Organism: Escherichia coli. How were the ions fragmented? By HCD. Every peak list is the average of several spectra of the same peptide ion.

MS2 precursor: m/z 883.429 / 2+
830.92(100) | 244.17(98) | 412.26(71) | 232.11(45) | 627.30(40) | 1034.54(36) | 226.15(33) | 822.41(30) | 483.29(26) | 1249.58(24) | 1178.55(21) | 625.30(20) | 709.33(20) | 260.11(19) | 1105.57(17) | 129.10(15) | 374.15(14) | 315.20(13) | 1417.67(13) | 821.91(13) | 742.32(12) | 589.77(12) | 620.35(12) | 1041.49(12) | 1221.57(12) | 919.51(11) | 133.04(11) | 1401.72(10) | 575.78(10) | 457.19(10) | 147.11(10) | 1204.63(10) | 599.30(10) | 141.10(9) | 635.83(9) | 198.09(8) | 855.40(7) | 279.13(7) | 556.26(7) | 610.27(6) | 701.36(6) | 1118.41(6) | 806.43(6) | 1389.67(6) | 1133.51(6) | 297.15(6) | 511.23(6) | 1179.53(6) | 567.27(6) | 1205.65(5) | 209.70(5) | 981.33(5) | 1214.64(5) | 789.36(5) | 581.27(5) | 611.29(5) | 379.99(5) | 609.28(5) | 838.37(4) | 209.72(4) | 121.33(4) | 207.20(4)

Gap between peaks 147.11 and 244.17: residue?
Peak-to-peak difference 97.06; matches proline (P), residue mass 97.05.

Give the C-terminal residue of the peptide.
The residue is lysine (K).

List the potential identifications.
#1 C[Carbamidomethyl]VNM[Carbamidomethyl]VADLWHAPAPK [confident, 99%]

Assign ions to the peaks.
| m/z | ion |
|---|---|
| 147.11 | y1 |
| 244.17 | y2 |
| 315.20 | y3 |
| 412.26 | y4 |
| 483.29 | y5 |
| 620.35 | y6 |
| 806.43 | y7 |
| 919.51 | y8 |
| 1034.54 | y9 |
| 1105.57 | y10 |
| 1204.63 | y11 |
| 260.11 | b2 |
| 374.15 | b3 |
| 129.10 | y1-H2O |
| 226.15 | y2-H2O |
| 133.04 | a1 |
| 232.11 | a2 |
| 1205.65 | y11 iso1 |

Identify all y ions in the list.
y1, y2, y3, y4, y5, y6, y7, y8, y9, y10 and y11.

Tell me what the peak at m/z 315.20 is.
The ion y3 accounts for m/z 315.20: the last 3 residues (APK), charge 1+.

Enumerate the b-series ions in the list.
b2 and b3.

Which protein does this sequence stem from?
Glutamate decarboxylase alpha (gadA, P69908), residues 100 to 114; the same sequence is also encoded elsewhere (other genes: 1).